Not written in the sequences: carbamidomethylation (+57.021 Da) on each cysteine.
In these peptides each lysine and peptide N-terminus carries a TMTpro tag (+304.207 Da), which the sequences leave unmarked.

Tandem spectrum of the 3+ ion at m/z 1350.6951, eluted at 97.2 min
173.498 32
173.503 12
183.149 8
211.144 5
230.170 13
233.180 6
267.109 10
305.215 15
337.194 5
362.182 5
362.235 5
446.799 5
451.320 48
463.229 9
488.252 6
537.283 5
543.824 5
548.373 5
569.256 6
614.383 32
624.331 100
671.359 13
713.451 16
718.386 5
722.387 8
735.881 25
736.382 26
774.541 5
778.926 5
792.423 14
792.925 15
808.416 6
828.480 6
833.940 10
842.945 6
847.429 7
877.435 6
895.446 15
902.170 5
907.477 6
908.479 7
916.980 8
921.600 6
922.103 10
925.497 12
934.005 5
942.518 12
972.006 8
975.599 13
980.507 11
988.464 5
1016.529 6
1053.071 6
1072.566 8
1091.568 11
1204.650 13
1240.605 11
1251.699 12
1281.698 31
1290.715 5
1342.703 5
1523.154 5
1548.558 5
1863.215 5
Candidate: GFDPSSPVLHELTFQAM[Oxidation]SYDLLPIENDVYK
Probability: 99%
Not ruled out: none
Modified residues: oxidation on M17
Formula: C173[13C]14H283N37[15N]4O56S
Error: +0.1 ppm
Matched intensity: 64%
Neutral mass: 4049.063 Da
Peak labels: 183.149 int(LP-CO) | 211.144 int(LP) | 267.109 int(HE) | 305.215 whole tag | 362.235 b1 | 451.320 y1 | 569.256 int(PIEND) | 614.383 y2 | 624.331 b3 | 671.359 b10++ | 713.451 y3 | 735.881 b11++ | 736.382 b11++ 13C | 792.423 b12++ | 792.925 b12++ 13C | 808.416 b5 | 828.480 y4 | 833.940 b13-H2O++ | 842.945 b13++ | 877.435 b6-H2O | 895.446 b6 | 907.477 b14-H2O++ | 925.497 y5-NH3 | 942.518 y5 | 980.507 b15++ | 1091.568 b8 | 1204.650 b9 | 1281.698 y8

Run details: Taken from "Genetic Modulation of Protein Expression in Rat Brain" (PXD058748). The sample derives from Rattus norvegicus. Experimental condition: material: whole brain. Protein digestion was performed with trypsin. Peptides were fragmented with HCD and the spectra were recorded on Orbitrap Fusion.